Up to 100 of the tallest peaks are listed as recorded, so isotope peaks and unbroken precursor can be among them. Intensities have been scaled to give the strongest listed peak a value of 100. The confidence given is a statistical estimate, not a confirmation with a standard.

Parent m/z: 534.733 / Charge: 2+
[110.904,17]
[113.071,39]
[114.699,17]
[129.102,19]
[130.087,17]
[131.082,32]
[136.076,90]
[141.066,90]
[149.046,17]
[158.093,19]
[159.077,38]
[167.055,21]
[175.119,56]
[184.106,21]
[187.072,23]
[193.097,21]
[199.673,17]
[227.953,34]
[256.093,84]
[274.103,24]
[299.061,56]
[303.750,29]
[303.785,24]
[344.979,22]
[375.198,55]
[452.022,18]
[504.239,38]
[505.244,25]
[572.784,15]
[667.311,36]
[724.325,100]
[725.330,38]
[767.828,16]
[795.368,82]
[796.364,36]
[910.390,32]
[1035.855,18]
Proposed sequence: GTDAGYEAER, high
Elemental formula: C43H65N13O19; Matched intensity: 67%; Backbone bonds with an ion: 7 of 9; Protein's organism: Drosophila melanogaster; Measured neutral mass: 1067.451 Da; Residues the ladder does not order: G1-T2, A8-E9
Assignments: 175.119 -> y1 +R, 375.198 -> y3 +AE, 504.239 -> y4 +E, 667.311 -> y5 +Y, 724.325 -> y6 +G, 795.368 -> y7 +A, 910.390 -> y8 +D, 159.077 -> b2 +GT, 274.103 -> b3 +D, 158.093 -> y1-NH3, 141.066 -> b2-H2O, 256.093 -> b3-H2O, 131.082 -> a2, 187.072 -> int(DA), 136.076 -> imm. Y, 505.244 -> y4 isotope, 725.330 -> y6 isotope, 796.364 -> y7 isotope

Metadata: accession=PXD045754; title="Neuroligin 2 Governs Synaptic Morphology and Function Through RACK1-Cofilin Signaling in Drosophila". The sample material stems from Drosophila melanogaster. Recorded for this sample: extract: affinity pull-down. Proteolysis was carried out with trypsin. Instrument: Q Exactive (fragmentation by HCD).